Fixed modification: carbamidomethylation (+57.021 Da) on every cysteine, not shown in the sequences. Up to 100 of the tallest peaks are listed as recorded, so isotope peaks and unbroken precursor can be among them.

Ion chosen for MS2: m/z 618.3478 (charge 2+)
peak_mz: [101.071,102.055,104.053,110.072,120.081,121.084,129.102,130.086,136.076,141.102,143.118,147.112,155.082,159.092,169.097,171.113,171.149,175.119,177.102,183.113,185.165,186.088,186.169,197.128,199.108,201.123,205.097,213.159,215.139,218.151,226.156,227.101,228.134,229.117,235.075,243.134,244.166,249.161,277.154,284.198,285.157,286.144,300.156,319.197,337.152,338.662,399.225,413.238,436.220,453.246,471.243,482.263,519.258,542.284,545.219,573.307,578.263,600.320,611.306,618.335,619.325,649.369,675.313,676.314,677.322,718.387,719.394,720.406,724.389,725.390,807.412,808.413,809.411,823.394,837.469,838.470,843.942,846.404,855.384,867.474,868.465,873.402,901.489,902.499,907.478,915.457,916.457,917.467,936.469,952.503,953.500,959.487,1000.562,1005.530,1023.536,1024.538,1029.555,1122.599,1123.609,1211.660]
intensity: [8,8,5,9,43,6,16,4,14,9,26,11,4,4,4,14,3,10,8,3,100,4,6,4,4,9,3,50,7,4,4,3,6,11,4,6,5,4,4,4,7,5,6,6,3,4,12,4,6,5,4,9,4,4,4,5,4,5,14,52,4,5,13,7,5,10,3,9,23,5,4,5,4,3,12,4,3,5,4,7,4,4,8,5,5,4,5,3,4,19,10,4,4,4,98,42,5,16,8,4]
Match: IVADIIEYTAK
Conf.: 0.99
Modifications: none; Chemical formula: C57H94N12O18; Theoretical neutral mass: 1234.6809 Da; Precursor mass error: +0.1 ppm; Cleavages seen: 10 of 10
Peak annotations: Imm-E at 102.055; y1-H2O at 129.102; y1-NH3 at 130.086; Imm-Y at 136.076; int. VA-CO at 143.118; y1 at 147.112; int. VA at 171.113; a2 at 185.165; a2 iso1 at 186.169; y2-NH3 at 201.123; b2 at 213.159; int. IE-CO at 215.139; y2 at 218.151; int. DI at 229.117; int. IE at 243.134; b3 at 284.198; int. ADI at 300.156; y3 at 319.197; b4 at 399.225; int. ADII at 413.238; int. DIIE at 471.243; y4 at 482.263; y5 at 611.306; y6 at 724.389; y6 iso1 at 725.390; y7 at 837.469; y7 iso1 at 838.470; y8 at 952.503; y8 iso1 at 953.500; y9-H2O at 1005.530; y9 at 1023.536; y9 iso1 at 1024.538; y10 at 1122.599; y10 iso1 at 1123.609

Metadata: Proteins were cut into peptides with trypsin. Spectra were acquired by HCD fragmentation; the instrument was Orbitrap Exploris 480.